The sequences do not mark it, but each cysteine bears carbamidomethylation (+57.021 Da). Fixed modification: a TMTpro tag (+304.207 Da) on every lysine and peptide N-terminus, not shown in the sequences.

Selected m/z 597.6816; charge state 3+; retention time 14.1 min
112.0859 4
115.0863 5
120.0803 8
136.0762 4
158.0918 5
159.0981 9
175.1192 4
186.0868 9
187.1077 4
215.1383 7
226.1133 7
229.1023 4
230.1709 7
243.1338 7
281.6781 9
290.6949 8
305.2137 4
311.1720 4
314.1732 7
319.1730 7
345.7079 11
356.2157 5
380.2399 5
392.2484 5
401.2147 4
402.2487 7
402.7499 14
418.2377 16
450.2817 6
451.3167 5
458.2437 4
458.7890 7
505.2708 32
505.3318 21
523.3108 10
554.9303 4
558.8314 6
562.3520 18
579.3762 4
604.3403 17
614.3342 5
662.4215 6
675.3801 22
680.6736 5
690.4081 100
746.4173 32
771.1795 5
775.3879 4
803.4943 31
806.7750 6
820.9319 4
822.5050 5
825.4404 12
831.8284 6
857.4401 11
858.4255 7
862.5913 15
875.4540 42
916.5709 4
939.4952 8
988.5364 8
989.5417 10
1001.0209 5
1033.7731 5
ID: SLGQILEAAVSVGSR, probability 99%
Theoretical neutral mass: 1790.0223 Da | Error: +0.4 ppm | Share of listed intensity explained: 65% | Cleavages seen: 13 of 14 | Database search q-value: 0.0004 | Source protein: Maestro heat-like repeat-containing protein family member 1 (MROH1, Q8NDA8) | Observed mass: 1790.023 Da | Order not shown by the fragments: G13-S14
Peak assignments:
112.0859 4 imm R-NH3
115.0863 5 unknown
120.0803 8 unknown
136.0762 4 unknown
158.0918 5 y1-NH3
159.0981 9 unknown
175.1192 4 y1
186.0868 9 int GQ
187.1077 4 int VS
215.1383 7 int LE-CO
226.1133 7 unknown
229.1023 4 unknown
230.1709 7 unknown
243.1338 7 int LE
281.6781 9 unknown
290.6949 8 unknown
305.2137 4 whole tag
311.1720 4 unknown
314.1732 7 int LEA
319.1730 7 y3
345.7079 11 unknown
356.2157 5 int ILE
380.2399 5 unknown
392.2484 5 b1
401.2147 4 y4-NH3
402.2487 7 unknown
402.7499 14 unknown
418.2377 16 y4
450.2817 6 unknown
451.3167 5 unknown
458.2437 4 unknown
458.7890 7 unknown
505.2708 32 y5
505.3318 21 b2
523.3108 10 unknown
554.9303 4 unknown
558.8314 6 unknown
562.3520 18 b3
579.3762 4 unknown
604.3403 17 y6
614.3342 5 unknown
662.4215 6 unknown
675.3801 22 y7
680.6736 5 unknown
690.4081 100 b4
746.4173 32 y8
771.1795 5 unknown
775.3879 4 unknown
803.4943 31 b5
806.7750 6 unknown
820.9319 4 unknown
822.5050 5 unknown
825.4404 12 unknown
831.8284 6 unknown
857.4401 11 y9-H2O
858.4255 7 y9-NH3
862.5913 15 unknown
875.4540 42 y9
916.5709 4 b6
939.4952 8 unknown
988.5364 8 y10
989.5417 10 y10 isotope
1001.0209 5 unknown
1033.7731 5 unknown

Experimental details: The biological source of the sample is Homo sapiens. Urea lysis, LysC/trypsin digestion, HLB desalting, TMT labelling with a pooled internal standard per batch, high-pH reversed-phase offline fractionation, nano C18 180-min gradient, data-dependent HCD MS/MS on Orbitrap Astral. Sample details: run type: fraction series; material: spinal cord tissue; extract: high-pH reversed-phase peptide fraction; fraction: 28. The protein sample was treated with trypsin for digestion. The spectra come from Orbitrap Astral, and fragmentation was by HCD.